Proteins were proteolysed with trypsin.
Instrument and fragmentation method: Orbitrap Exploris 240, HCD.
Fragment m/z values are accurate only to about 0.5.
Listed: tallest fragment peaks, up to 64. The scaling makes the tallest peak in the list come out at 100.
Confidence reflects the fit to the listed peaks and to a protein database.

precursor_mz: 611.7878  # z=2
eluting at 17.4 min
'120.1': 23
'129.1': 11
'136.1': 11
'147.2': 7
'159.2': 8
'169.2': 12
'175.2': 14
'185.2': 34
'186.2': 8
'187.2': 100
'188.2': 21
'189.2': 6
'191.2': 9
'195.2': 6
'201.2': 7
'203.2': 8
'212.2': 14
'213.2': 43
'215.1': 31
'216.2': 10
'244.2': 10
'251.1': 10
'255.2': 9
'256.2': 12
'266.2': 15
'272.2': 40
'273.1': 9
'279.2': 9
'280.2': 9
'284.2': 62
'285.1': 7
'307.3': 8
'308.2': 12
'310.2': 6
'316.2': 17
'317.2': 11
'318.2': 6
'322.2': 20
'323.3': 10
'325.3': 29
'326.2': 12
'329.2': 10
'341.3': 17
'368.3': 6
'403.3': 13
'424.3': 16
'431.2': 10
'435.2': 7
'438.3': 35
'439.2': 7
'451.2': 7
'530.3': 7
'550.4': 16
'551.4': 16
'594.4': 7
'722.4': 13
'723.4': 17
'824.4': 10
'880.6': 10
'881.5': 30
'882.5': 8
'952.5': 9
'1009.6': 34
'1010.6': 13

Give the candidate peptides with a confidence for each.
  DVGAGTGDVEFR - 99%

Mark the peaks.
187.2 (a2), 272.2 (b3), 215.1 (b2), 325.3 (b4-H2O), 120.1 (immonium F), 322.2 (y2), 550.4 (y4), 175.2 (y1), 722.4 (y6), 244.2 (a3), 880.6 (y8), 530.3 (a7), 451.2 (y3)

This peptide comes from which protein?
40S ribosomal protein S10 (409552, A0A7M7RBF6), residues 139 to 150.

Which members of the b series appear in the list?
b2 and b3.

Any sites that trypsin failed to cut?
Missed sites: 0.

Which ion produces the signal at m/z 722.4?
It is y6 at m/z 722.4: the last 6 residues (GDVEFR), charge 1+.